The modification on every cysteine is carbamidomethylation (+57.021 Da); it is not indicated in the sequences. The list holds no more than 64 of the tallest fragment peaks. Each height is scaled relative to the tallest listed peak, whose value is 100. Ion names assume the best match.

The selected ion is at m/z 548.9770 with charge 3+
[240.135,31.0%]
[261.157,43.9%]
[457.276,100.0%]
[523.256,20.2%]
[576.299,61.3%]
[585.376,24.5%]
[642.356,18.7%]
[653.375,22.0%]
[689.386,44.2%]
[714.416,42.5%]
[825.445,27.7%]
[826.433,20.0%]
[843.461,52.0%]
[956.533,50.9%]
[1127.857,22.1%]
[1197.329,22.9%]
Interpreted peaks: y2 (261.157) | y4 (457.276) | y5 (585.376) | y6 (714.416) | y7 (843.461) | y8 (956.533) | b6 (576.299) | b7 (689.386) | y7-H2O (825.445) | y7-NH3 (826.433)
Top candidate: KATTSSILEEKPVNK (confident, 99%)
Modifications: none
Elemental formula: C71H125N19O25
Cleavages seen: 7 of 14
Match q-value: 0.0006
Neutral mass: 1643.909 Da
Residues the ladder does not order: K1-S6, P12-V13, N14-K15

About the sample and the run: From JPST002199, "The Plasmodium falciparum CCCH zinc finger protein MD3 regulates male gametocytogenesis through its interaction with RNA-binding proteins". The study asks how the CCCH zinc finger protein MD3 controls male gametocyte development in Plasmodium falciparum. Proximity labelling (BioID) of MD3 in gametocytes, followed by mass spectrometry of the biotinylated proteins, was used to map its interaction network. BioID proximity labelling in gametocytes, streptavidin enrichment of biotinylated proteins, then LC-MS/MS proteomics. Sample conditions: organism: Plasmodium falciparum. Digestion: trypsin. Frag. method: HCD.